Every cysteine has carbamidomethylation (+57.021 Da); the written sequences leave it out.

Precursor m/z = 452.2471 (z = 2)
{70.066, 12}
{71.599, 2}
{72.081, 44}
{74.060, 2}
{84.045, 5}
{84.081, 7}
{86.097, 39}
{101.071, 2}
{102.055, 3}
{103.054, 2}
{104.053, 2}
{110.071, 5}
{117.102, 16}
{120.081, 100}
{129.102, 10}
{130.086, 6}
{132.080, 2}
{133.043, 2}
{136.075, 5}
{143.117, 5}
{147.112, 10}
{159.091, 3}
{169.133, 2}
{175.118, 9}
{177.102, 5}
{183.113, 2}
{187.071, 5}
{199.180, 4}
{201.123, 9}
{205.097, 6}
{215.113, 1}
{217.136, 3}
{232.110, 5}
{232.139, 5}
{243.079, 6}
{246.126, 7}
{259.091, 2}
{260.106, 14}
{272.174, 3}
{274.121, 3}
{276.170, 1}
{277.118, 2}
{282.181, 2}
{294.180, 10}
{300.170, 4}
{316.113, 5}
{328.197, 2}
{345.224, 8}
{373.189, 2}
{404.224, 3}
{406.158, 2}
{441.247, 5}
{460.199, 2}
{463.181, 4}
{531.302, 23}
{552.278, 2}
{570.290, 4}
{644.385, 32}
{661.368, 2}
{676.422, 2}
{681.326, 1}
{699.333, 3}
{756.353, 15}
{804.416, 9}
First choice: VCLWIGR
Estimated probability: 99%
Modified residues: only the fixed ones
Monoisotopic mass: 902.4796 Da
Matched intensity: 39%
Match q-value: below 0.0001
Protein: Prolow-density lipoprotein receptor-related protein 1 (Lrp1, Q91ZX7)
Protein positions: 3709-3715
Protein's organism: Mus musculus
Precursor neutral mass: 902.480 Da
Peak annotations:
{70.066, 12} = ?
{71.599, 2} = ?
{72.081, 44} = immonium V
{74.060, 2} = ?
{84.045, 5} = ?
{84.081, 7} = ?
{86.097, 39} = immonium L/I
{101.071, 2} = ?
{102.055, 3} = ?
{103.054, 2} = ?
{104.053, 2} = ?
{110.071, 5} = ?
{117.102, 16} = ?
{120.081, 100} = ?
{129.102, 10} = ?
{130.086, 6} = ?
{132.080, 2} = ?
{133.043, 2} = immonium C(cam)
{136.075, 5} = ?
{143.117, 5} = ?
{147.112, 10} = ?
{159.091, 3} = immonium W
{169.133, 2} = ?
{175.118, 9} = y1
{177.102, 5} = ?
{183.113, 2} = ?
{187.071, 5} = ?
{199.180, 4} = ?
{201.123, 9} = ?
{205.097, 6} = ?
{215.113, 1} = y2-NH3
{217.136, 3} = ?
{232.110, 5} = a2
{232.139, 5} = y2
{243.079, 6} = ?
{246.126, 7} = ?
{259.091, 2} = ?
{260.106, 14} = b2
{272.174, 3} = ?
{274.121, 3} = ?
{276.170, 1} = ?
{277.118, 2} = ?
{282.181, 2} = ?
{294.180, 10} = ?
{300.170, 4} = ?
{316.113, 5} = ?
{328.197, 2} = y3-NH3
{345.224, 8} = y3
{373.189, 2} = b3
{404.224, 3} = ?
{406.158, 2} = ?
{441.247, 5} = ?
{460.199, 2} = CLW internal
{463.181, 4} = ?
{531.302, 23} = y4
{552.278, 2} = ?
{570.290, 4} = ?
{644.385, 32} = y5
{661.368, 2} = ?
{676.422, 2} = ?
{681.326, 1} = ?
{699.333, 3} = ?
{756.353, 15} = ?
{804.416, 9} = y6

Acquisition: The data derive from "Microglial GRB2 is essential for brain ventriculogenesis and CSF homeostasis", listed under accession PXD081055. The sample derives from Mus musculus. Recorded for this sample: material: whole brain; genotype: microglia-specific Grb2 knockout (Cx3cr1-Cre Grb2 fl/fl); health: hydrocephalus. Protease used: trypsin. Recorded with HCD fragmentation (instrument: Q Exactive Plus).